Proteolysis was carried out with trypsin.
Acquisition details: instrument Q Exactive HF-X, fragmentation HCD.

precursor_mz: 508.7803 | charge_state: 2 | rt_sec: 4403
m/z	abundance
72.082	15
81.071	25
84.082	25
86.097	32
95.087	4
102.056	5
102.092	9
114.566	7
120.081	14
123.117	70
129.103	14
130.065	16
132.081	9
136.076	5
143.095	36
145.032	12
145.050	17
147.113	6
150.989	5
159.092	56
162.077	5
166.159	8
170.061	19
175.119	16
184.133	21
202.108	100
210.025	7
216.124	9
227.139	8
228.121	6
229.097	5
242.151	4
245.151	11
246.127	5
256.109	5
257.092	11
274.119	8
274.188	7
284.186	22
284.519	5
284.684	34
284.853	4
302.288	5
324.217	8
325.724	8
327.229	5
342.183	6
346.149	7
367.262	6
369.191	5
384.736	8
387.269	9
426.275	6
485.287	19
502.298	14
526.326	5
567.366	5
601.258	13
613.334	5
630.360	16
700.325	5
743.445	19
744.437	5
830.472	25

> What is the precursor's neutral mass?
M = (m/z − 1.00728) × 2 = 1015.546 Da.

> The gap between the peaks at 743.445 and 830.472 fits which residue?
The gap is 87.027, which matches serine (S), residue mass 87.032.

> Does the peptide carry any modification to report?
Negative.

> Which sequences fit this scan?
WSLQDIVR, probability 0.99

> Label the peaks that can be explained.
72.08: imm(V), 86.10: imm(L/I), 159.09: imm(W), 175.12: y1, 246.13: a2, 256.11: b2-H2O, 274.12: b2, 274.19: y2, 369.19: b3-H2O, 387.27: y3, 502.30: y4, 613.33: y5-NH3, 630.36: y5, 743.45: y6, 830.47: y7

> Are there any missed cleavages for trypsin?
Missed sites: 0.

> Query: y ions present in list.
y1, y2, y3, y4, y5, y6 and y7.